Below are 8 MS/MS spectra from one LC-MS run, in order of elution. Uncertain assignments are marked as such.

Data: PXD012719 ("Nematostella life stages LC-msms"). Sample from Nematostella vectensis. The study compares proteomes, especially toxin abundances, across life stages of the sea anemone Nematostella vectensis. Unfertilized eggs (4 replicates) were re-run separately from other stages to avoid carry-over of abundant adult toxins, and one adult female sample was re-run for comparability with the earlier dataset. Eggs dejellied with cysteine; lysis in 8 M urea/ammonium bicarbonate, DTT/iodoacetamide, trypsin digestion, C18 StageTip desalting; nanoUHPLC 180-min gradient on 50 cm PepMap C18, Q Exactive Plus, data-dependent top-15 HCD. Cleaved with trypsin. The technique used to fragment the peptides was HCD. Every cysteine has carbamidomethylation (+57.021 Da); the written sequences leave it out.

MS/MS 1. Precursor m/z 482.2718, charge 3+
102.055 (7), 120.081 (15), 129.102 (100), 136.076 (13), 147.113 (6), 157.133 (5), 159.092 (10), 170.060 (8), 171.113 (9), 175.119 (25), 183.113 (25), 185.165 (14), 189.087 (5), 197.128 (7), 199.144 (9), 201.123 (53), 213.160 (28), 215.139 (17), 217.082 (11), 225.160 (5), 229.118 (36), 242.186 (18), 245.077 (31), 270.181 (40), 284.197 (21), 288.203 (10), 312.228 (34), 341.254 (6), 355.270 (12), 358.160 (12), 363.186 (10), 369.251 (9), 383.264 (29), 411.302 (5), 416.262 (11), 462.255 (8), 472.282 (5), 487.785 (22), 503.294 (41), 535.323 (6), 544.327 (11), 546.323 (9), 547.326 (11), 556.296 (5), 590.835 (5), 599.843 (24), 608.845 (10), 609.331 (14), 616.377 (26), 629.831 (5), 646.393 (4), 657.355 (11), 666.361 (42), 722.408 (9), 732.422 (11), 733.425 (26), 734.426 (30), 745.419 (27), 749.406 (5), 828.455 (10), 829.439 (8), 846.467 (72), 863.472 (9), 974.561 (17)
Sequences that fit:
#1 LDELKTELSQLR | 99%
Explained peaks: 102.055 Imm-E | 175.119 y1+ | 201.123 a2+ | 217.082 internal DE-CO | 229.118 b2+ | 242.186 internal LK | 245.077 internal DE | 288.203 y2+ | 358.160 b3+ | 416.262 y3+ | 487.785 y8++ | 503.294 y4+ | 535.323 y9-H2O++ | 544.327 y9++ | 599.843 y10-H2O++ | 608.845 y10++ | 616.377 y5+ | 657.355 y11-H2O++ | 666.361 y11++ | 745.419 y6+ | 828.455 y7-H2O+ | 846.467 y7+ | 974.561 y8+

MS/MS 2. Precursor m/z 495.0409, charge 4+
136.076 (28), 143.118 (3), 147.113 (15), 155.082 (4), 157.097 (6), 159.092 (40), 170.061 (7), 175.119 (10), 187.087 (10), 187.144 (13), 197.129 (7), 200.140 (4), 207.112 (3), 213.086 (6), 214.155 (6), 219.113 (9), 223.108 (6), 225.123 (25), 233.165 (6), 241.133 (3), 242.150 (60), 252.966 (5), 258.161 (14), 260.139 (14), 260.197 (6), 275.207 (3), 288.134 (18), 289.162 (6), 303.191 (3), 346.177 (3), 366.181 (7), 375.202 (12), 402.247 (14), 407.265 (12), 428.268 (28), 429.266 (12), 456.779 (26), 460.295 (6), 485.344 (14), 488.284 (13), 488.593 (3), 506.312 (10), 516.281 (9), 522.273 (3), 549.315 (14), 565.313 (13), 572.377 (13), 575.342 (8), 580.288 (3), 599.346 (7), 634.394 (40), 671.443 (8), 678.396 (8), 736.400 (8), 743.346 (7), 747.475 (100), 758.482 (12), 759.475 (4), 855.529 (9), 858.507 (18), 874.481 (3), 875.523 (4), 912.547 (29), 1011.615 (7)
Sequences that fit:
#1 AKFAFITWVGPSVSPLKK selected as M+1 | 99%
Explained peaks: 147.113 y1+ | 159.092 Imm-W | 200.140 b2+ | 275.207 y2+ | 366.181 internal FAF | 428.268 y8++ | 456.779 y9++ | 485.344 y4+ | 506.312 y10++ | 565.313 b5+ | 572.377 y5+ | 599.346 y11++ | 671.443 y6+ | 678.396 b6+ | 758.482 y7+ | 855.529 y8+ | 912.547 y9+ | 1011.615 y10+

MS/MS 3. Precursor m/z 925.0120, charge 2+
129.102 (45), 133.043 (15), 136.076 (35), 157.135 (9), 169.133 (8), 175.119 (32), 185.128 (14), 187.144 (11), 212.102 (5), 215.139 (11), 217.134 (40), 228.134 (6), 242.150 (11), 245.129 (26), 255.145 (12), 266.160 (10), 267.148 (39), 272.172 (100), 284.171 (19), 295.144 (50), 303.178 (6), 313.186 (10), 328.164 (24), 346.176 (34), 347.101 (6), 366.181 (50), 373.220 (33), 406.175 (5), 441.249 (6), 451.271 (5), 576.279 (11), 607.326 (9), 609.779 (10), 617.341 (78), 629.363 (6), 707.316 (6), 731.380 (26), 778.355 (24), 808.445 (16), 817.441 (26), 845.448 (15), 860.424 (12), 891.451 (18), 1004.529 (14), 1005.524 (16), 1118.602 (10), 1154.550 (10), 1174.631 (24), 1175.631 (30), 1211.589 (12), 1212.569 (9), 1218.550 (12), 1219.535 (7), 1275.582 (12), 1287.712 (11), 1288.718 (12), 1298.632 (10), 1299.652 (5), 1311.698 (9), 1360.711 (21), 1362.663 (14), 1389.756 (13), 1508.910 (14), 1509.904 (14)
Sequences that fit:
#1 LTPFTLGLLIAMYEHK selected as M+2 | 99%
Explained peaks: 129.102 y1-H2O+ | 136.076 Imm-Y | 187.144 a2+ | 215.139 b2+ | 266.160 y2-H2O+ | 267.148 y2-NH3+ | 284.171 y2+ | 441.249 b4-H2O+ | 576.279 y4+ | 707.316 y5+ | 778.355 y6+ | 1004.529 y8+ | 1005.524 y8+ iso1 | 1174.631 y10+ | 1175.631 y10+ iso1 | 1287.712 y11+ | 1288.718 y11+ iso1

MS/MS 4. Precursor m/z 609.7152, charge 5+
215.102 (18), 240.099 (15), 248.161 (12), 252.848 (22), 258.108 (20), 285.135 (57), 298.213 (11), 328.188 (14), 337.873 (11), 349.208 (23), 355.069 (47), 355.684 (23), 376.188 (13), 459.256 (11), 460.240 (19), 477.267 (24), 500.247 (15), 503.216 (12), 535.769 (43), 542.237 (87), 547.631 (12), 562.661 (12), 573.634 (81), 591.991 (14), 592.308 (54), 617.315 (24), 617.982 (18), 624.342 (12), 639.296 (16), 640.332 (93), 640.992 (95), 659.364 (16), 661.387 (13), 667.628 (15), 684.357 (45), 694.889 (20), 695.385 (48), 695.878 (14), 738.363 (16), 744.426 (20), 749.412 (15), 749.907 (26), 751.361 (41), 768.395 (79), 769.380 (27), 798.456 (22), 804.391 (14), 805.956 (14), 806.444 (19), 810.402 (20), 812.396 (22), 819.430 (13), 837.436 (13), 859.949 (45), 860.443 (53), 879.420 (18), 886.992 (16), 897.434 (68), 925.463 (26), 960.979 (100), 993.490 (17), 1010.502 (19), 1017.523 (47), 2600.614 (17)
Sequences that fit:
#1 FHEQPVIAIFHHYVMALLEQYQTTK selected as M+1 | 99%
Explained peaks: 240.099 internal EQ-H2O | 248.161 y2+ | 258.108 internal EQ | 285.135 b2+ | 298.213 internal IAI | 349.208 y3+ | 376.188 y6-NH3++ | 459.256 y4-H2O+ | 460.240 y4-NH3+ | 477.267 y4+ | 542.237 b4+ | 573.634 b14+++ | 617.315 b15+++ | 639.296 b5+ | 640.332 y5+ | 640.992 b16+++ | 738.363 b6+ | 751.361 y6-NH3+ | 768.395 y6+ | 810.402 b13++ | 859.949 b14++ | 879.420 y7-H2O+ | 897.434 y7+ | 925.463 b15++ | 960.979 b16++ | 993.490 y8-NH3+ | 1010.502 y8+ | 1017.523 b17++

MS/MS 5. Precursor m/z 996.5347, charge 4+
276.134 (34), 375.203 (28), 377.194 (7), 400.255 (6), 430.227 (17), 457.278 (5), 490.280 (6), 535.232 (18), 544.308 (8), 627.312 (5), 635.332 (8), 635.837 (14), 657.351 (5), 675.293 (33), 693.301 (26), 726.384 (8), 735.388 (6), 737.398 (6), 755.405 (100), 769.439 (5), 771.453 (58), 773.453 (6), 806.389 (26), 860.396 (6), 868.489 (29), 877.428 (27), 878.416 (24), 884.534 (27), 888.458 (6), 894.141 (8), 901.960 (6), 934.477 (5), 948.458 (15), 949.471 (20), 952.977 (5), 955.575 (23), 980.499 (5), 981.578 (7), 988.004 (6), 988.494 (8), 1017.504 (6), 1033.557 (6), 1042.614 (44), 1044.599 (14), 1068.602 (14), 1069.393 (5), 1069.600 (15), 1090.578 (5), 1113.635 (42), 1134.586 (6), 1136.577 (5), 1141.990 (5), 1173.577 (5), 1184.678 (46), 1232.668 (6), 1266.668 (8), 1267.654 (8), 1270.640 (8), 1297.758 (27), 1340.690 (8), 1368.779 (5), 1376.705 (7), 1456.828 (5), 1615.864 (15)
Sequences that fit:
#1 NHLTKVSFAAAELSFWTAIKTSQFAYSLLPNSGPVGK selected as M+2 | 75%
#2 NHLTKVSFAAAELSFWTAIKTSQ[Deamidated]FAYSLLPNSGPVGK selected as M+1 | 10%
The extra dalton could be deamidation or an isotope peak.
Explained peaks (best match): 400.255 y4+ | 457.278 y5+ | 544.308 y6+ | 635.332 b12++ | 635.837 b12++ iso1 | 726.384 b14-H2O++ | 735.388 b14++ | 737.398 y8-H2O+ | 755.405 y8+ | 868.489 y9+ | 901.960 b16++ | 981.578 y10+ | 988.004 b18++ | 1068.602 y11+ | 1069.600 y11+ iso1 | 1266.668 b23++

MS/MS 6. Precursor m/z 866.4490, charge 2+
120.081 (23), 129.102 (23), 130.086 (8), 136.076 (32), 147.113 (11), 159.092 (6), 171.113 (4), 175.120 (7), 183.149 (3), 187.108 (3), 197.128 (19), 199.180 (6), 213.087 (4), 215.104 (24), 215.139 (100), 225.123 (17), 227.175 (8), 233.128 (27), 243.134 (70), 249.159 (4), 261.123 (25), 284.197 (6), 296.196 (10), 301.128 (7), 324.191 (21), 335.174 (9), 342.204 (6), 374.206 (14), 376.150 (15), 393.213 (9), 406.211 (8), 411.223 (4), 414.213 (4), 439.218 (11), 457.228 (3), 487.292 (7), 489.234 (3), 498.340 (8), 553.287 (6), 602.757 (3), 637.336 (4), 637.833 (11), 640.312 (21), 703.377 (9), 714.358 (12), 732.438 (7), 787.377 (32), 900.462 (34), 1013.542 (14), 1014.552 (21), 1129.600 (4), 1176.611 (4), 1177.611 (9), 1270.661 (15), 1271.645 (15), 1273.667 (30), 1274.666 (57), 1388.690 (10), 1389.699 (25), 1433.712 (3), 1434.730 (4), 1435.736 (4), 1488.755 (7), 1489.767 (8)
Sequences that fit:
#1 ELVDPYLLFSFAGMK selected as M+2 | 99%
Explained peaks: 120.081 Imm-F | 129.102 y1-H2O+ | 130.086 y1-NH3+ | 136.076 Imm-Y | 147.113 y1+ | 187.108 internal VD-CO | 199.180 internal LL-CO | 213.087 internal DP | 215.104 internal VD | 215.139 a2+ | 225.123 b2-H2O+ | 227.175 internal LL | 243.134 b2+ | 261.123 y2-NH3+ | 324.191 b3-H2O+ | 335.174 y3+ | 342.204 b3+ | 374.206 internal PYL | 376.150 internal DPY | 406.211 y4+ | 439.218 b4-H2O+ | 457.228 b4+ | 487.292 internal PYLL | 489.234 internal DPYL | 637.336 y11++ | 637.833 y11++ iso1 | 640.312 y6+ | 787.377 y7+ | 900.462 y8+ | 1013.542 y9+ | 1014.552 y9+ iso1 | 1176.611 y10+ | 1177.611 b10+ | 1273.667 y11+ | 1274.666 y11+ iso1 | 1388.690 y12+ | 1389.699 y12+ iso1 | 1434.730 b13-H2O+ | 1435.736 b13-H2O+ iso1

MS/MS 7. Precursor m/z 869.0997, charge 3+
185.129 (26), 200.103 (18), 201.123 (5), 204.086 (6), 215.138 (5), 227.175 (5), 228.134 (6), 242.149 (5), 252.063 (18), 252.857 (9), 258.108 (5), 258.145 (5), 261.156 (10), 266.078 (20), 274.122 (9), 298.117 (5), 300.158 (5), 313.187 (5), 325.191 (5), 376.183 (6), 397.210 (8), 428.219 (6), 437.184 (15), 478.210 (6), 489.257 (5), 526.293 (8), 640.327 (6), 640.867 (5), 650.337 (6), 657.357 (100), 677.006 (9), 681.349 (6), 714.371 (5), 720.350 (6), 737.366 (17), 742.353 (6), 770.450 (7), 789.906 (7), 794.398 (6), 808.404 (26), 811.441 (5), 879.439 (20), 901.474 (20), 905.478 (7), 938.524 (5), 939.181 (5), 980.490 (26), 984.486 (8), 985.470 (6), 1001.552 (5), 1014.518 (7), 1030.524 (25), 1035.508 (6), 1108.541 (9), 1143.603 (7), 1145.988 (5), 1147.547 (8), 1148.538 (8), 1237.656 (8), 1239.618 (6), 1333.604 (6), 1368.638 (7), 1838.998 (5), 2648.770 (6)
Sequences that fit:
#1 AQIDQWLEYWQIEMIPALDNK selected as M+1 | 99%
Explained peaks: 200.103 b2+ | 261.156 y2+ | 300.158 internal ALD | 313.187 b3+ | 376.183 y3+ | 397.210 internal PALD | 428.219 b4+ | 478.210 internal YWQ | 489.257 y4+ | 640.327 y6-NH3+ | 657.357 y6+ | 742.353 b6+ | 770.450 y7+ | 901.474 y8+ | 984.486 b8+ | 1030.524 y9+ | 1143.603 y10+ | 1147.547 b9+ | 1333.604 b10+

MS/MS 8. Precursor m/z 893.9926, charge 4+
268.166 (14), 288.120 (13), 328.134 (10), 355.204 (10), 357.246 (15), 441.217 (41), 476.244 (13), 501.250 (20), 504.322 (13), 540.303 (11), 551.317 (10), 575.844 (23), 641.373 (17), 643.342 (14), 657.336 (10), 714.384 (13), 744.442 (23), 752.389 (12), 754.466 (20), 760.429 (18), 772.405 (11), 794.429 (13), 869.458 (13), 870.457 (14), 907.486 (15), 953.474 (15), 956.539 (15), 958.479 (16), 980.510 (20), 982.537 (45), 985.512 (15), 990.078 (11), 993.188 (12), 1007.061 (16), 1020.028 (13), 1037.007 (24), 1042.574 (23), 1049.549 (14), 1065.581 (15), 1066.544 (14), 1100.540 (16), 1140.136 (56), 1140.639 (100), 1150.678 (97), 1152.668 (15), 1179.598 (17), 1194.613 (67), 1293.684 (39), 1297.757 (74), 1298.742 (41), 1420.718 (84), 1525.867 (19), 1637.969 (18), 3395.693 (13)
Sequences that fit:
#1 IKQFNIYSAEVPVATCILN[Deamidated]IFPWLIHFPLK | 90%
Explained peaks: 268.166 internal PVA | 288.120 internal SAE | 357.246 y3+ | 504.322 y4+ | 575.844 y9++ | 641.373 y5+ | 744.442 b6+ | 754.466 y6+ | 772.405 b14-NH3++ | 907.486 b7+ | 956.539 y15++ | 1007.061 y16++ | 1042.574 y17++ | 1065.581 b9+ | 1140.639 y19++ | 1150.678 y9+ | 1194.613 b10+ | 1293.684 b11+ | 1297.757 y10+ | 1525.867 y12+